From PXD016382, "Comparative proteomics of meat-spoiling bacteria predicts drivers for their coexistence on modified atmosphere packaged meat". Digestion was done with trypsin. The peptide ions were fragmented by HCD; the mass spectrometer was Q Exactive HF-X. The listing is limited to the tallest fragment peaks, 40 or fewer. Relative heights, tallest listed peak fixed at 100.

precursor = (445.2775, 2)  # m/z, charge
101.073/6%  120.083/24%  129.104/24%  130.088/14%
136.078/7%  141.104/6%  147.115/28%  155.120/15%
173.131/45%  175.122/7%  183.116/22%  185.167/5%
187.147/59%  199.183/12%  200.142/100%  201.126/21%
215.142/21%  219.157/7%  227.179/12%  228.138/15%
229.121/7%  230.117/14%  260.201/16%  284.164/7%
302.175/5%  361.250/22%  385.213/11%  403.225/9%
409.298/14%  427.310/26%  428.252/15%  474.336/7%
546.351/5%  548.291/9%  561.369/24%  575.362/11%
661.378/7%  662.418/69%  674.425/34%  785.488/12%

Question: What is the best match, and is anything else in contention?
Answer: NLTSITLK
Conf.: confident, 99%

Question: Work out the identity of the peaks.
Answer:
y1-H2O 129.104
y1-NH3 130.088
y1 147.115
a2 200.142
b2 228.138
y2 260.201
internal LTS-H2O 284.164
internal LTS 302.175
y3 361.250
internal TSIT 403.225
y4 474.336
y5 561.369
y6 662.418

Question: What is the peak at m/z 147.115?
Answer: The ion y1 accounts for m/z 147.115: the last residue (K), charge 1+.

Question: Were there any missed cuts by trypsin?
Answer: Missed cleavages: none.

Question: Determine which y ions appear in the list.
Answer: y1, y2, y3, y4, y5 and y6.